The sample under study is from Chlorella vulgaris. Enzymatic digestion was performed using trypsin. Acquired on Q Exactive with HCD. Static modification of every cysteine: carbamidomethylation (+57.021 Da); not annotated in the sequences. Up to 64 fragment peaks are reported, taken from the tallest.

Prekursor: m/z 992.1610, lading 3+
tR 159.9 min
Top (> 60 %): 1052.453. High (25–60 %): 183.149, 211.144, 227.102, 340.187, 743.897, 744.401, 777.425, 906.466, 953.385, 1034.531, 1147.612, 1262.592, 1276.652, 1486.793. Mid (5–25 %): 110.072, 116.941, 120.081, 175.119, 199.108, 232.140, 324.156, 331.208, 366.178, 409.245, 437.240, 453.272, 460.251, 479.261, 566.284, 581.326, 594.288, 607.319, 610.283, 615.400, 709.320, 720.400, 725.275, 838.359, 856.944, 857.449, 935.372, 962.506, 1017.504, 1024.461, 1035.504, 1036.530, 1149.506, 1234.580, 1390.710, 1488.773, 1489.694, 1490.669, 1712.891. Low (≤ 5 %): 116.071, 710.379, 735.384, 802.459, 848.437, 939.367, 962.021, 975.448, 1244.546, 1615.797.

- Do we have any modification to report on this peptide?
  No modifications to list.

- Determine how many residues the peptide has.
  The peptide is 26 residues long.

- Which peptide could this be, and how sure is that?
  1) LDHLDDEDVPLPEPIELQEGLFEVGR, near certain, 99%

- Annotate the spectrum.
  110.072 = immonium H | 120.081 = immonium F | 175.119 = y1 | 183.149 = internal-PL-CO | 199.108 = internal-PE-CO | 211.144 = internal-PL | 227.102 = internal-PE | 232.140 = y2 | 324.156 = internal-PEP | 331.208 = y3 | 340.187 = internal-LPE | 366.178 = b3 | 437.240 = internal-PLPE | 453.272 = internal-PIEL | 460.251 = y4 | 479.261 = b4 | 566.284 = internal-PEPIE | 581.326 = internal-PIELQ | 594.288 = b5 | 607.319 = y5 | 709.320 = b6 | 720.400 = y6 | 735.384 = y13-NH3++ | 743.897 = y13++ | 744.401 = y13++ isotope | 777.425 = y7 | 838.359 = b7 | 848.437 = y15-NH3++ | 856.944 = y15++ | 857.449 = y15++ isotope | 906.466 = y8 | 935.372 = b8-H2O | 953.385 = b8 | 962.021 = y17++ | 1017.504 = y9-NH3 | 1024.461 = a9 | 1034.531 = y9 | 1052.453 = b9 | 1147.612 = y10 | 1149.506 = b10 | 1262.592 = b11 | 1276.652 = y11 | 1486.793 = y13 | 1712.891 = y15

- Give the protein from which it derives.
  FHA domain-containing protein (D9Q98_004210, A0A9D4TRA3), residues 43 to 68.

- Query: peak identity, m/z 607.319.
  Ion y5 is the peak at m/z 607.319: the last 5 residues (FEVGR), charge 1+.

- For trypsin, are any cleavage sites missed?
  None were missed.

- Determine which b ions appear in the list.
  b3, b4, b5, b6, b7, b8, b9, b10 and b11.